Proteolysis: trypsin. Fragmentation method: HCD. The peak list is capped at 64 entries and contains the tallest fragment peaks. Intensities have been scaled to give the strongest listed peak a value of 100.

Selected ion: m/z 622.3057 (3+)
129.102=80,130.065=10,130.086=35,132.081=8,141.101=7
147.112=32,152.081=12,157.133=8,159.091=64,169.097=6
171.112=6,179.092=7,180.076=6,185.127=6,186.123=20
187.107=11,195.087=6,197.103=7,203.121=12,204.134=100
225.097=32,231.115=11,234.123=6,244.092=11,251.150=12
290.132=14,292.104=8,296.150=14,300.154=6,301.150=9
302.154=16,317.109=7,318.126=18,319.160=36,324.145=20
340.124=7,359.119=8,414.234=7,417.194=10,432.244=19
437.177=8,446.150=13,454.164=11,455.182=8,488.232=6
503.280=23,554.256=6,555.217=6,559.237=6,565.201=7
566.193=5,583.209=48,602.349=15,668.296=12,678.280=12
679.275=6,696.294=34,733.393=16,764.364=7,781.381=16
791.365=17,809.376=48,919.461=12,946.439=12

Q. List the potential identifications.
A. {"HSDNELLHWMVALDGK": "99%"}

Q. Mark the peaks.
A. y1-H2O (129.102), y1-NH3 (130.086), y1 (147.112), int AL-CO (157.133), immonium W (159.091), int VA (171.112), int AL (185.127), y2-H2O (186.123), y2-NH3 (187.107), a2 (197.103), int MV-CO (203.121), y2 (204.134), b2 (225.097), int MV (231.115), int NE (244.092), int LH (251.150), int WM-CO (290.132), int HW-CO (296.150), int ALD (300.154), y3-H2O (301.150), int MVA (302.154), int SDN (317.109), int WM (318.126), y3 (319.160), int HW (324.145), b3 (340.124), int DNE (359.119), y4-H2O (414.234), int WMV (417.194), y4 (432.244), int SDNE (446.150), b4 (454.164), int HWM (455.182), int WMVA (488.232), y5 (503.280), int HWMV (554.256), a5 (555.217), b5-H2O (565.201), b5 (583.209), y6 (602.349), a6 (668.296), b6-H2O (678.280), b6 (696.294), y7 (733.393), a7 (781.381), b7-H2O (791.365), b7 (809.376), y8 (919.461), b8 (946.439)

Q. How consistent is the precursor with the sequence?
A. By calculation the m/z is 622.3052, which means an error of +0.8 ppm.

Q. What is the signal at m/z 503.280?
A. That's y5 at m/z 503.280, in other words the last 5 residues (ALDGK), charge 1+.